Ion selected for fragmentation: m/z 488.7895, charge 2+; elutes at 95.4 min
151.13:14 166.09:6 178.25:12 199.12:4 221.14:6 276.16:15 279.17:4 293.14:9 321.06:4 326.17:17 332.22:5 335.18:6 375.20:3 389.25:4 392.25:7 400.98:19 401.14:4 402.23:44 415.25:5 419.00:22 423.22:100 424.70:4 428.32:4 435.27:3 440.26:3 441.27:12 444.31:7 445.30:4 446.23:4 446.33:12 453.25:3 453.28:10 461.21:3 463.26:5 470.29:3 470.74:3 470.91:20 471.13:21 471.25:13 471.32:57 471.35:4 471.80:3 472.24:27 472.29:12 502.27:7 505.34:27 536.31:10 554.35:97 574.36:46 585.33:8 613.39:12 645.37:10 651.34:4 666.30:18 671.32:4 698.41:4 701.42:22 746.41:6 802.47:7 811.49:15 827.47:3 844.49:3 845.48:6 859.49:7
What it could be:
- VLLDIFTGV, 99%
Modifications: none; Molecular formula: C47H77N9O13; Calculated monoisotopic mass: 975.5641 Da; Source protein: DNA ligase 3 (LIG3, P49916); Precursor neutral mass: 975.564 Da
Annotated peaks: 276.16 y3; 423.22 y4; 441.27 b4; 536.31 y5; 554.35 b5; 651.34 y6; 701.42 b6; 746.41 y7-H2O; 802.47 b7; 859.49 b8

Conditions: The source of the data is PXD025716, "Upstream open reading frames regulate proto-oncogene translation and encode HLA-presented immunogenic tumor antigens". The sample derives from Homo sapiens. Experimental condition: material: CD34-enriched hematopoietic progenitor cells from mobilized blood; clinical group: benign (no hematological malignancy); extract: HLA class I peptides (W6/32 immunoaffinity); method: nano-LC-MS/MS, Orbitrap Fusion Lumos, CID, positive. No digest: the peptides were measured without adding a protease. Fragmentation technique: CID.